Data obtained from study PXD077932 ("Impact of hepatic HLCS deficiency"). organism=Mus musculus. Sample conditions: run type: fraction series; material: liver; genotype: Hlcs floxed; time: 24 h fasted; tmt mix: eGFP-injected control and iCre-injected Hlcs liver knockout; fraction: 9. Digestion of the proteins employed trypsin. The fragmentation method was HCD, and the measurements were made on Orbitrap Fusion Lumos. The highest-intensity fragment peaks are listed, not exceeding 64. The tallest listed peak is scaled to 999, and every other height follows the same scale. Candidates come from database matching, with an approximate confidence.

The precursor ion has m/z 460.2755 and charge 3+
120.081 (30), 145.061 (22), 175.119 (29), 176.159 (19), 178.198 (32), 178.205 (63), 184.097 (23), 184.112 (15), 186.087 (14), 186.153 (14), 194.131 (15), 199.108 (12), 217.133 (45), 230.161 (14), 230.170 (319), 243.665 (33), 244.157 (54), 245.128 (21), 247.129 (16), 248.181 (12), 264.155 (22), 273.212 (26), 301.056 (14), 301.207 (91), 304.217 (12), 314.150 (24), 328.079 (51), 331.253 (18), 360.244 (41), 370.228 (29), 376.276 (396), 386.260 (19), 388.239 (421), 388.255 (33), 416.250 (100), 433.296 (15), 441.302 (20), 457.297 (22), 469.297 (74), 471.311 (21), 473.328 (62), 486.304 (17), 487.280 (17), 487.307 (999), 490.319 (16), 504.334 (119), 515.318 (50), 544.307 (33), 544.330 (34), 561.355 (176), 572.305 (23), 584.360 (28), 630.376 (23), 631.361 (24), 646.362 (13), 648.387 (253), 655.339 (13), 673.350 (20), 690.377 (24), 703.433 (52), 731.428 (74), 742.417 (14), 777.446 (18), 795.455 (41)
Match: (+229.16)-ASVPFSGQK(+229.16)
ID confidence: 0.99
Molecular formula: C57[13C]8H105N13[15N]2O17 | Calculated monoisotopic mass: 1377.8022 Da | From protein: Xaa-Pro dipeptidase (Pepd, Q11136) | Residues: 485-493 | Organism: Mus musculus | Order taken from the database: none
Peak assignments: 120.08 is immonium F, 145.06 is internal SG, 186.09 is internal GQ, 217.13 is internal PF-CO, 230.17 is whole tag, 244.16 is y_2-NH3²⁺, 245.13 is internal PF, 273.21 is a_1, 301.21 is b_1, 360.24 is a_2, 370.23 is b_2-H2O, 376.28 is y_1, 388.24 is b_2, 469.30 is b_3-H2O, 487.31 is b_3, 504.33 is y_2, 544.33 is y_3-NH3, 561.36 is y_3, 584.36 is b_4, 630.38 is y_4-H2O, 631.36 is y_4-NH3, 648.39 is y_4, 703.43 is a_5, 731.43 is b_5, 777.45 is y_5-H2O, 795.46 is y_5